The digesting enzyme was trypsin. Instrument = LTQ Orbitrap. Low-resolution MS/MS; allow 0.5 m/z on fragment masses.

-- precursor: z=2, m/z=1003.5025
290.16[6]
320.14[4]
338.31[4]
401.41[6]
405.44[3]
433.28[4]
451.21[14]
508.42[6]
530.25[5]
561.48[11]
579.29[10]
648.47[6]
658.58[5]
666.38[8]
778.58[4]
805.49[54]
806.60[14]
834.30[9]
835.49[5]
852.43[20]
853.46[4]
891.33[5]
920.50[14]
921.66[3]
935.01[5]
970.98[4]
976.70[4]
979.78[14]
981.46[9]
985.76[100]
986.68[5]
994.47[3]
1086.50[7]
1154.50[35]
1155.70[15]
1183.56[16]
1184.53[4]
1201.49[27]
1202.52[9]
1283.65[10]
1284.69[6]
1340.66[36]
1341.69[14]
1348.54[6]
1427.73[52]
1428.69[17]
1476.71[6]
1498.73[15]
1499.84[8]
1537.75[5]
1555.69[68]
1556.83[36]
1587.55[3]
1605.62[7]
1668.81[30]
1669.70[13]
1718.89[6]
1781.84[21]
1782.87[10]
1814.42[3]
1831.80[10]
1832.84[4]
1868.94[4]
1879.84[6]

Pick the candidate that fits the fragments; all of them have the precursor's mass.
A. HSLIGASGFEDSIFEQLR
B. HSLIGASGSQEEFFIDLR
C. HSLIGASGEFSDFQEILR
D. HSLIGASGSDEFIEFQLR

C. Per candidate, the matched b and y ions number 20 for A, 19 for B, 30 for C and 21 for D.

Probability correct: 99%
What each peak is:
* 320.14 = b3-H2O
* 338.31 = b3
* 401.41 = y3
* 433.28 = b4-H2O
* 451.21 = b4
* 508.42 = b5
* 530.25 = y4
* 579.29 = b6
* 648.47 = b7-H2O
* 658.58 = y5
* 666.38 = b7
* 778.58 = y14++
* 805.49 = y6
* 806.60 = y6 13C
* 852.43 = b9
* 853.46 = b9 13C
* 920.50 = y7
* 921.66 = y7 13C
* 935.01 = y17++
* 981.46 = b10-H2O
* 994.47 = parent-H2O++
* 1086.50 = b11
* 1154.50 = y9
* 1155.70 = y9 13C
* 1183.56 = b12-H2O
* 1201.49 = b12
* 1202.52 = b12 13C
* 1283.65 = y10
* 1284.69 = y10 13C
* 1340.66 = y11
* 1341.69 = y11 13C
* 1348.54 = b13
* 1427.73 = y12
* 1428.69 = y12 13C
* 1476.71 = b14
* 1498.73 = y13
* 1499.84 = y13 13C
* 1537.75 = y14-H2O
* 1555.69 = y14
* 1556.83 = y14 13C
* 1605.62 = b15
* 1668.81 = y15
* 1669.70 = y15 13C
* 1718.89 = b16
* 1781.84 = y16
* 1782.87 = y16 13C
* 1831.80 = b17
* 1832.84 = b17 13C
* 1868.94 = y17